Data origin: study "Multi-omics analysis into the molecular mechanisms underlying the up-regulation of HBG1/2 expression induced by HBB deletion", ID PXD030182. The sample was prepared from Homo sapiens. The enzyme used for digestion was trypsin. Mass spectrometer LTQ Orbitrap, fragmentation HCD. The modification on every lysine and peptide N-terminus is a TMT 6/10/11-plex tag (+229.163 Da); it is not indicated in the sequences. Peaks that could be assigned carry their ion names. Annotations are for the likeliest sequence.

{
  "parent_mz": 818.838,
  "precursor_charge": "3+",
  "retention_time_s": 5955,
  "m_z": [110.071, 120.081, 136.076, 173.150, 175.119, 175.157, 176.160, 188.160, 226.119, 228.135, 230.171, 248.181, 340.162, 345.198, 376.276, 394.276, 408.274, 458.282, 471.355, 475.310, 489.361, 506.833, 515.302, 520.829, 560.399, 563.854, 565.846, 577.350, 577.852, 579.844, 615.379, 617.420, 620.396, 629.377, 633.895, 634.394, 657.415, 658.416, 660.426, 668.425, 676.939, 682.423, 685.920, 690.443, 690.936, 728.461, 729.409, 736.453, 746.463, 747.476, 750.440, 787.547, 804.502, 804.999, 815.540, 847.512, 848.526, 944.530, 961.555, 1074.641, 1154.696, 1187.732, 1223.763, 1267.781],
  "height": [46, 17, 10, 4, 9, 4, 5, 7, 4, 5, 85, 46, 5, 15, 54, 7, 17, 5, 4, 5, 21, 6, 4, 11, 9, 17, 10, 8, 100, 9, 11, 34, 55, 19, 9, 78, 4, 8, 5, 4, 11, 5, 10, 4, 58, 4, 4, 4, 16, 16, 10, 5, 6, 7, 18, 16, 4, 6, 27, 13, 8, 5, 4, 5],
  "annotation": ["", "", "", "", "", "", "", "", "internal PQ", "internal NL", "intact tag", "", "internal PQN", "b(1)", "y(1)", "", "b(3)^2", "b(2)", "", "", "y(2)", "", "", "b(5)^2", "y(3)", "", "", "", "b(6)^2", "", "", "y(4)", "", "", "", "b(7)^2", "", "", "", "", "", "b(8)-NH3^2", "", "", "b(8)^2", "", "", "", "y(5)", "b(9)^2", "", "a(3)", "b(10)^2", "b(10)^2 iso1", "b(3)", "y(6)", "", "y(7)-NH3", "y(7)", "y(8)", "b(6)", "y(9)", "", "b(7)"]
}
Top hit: DLKPQNLLINTEGAIK (near certain, 99%)
Chemical formula: C102[13C]12H195N24[15N]3O31
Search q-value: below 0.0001
Organism: Homo sapiens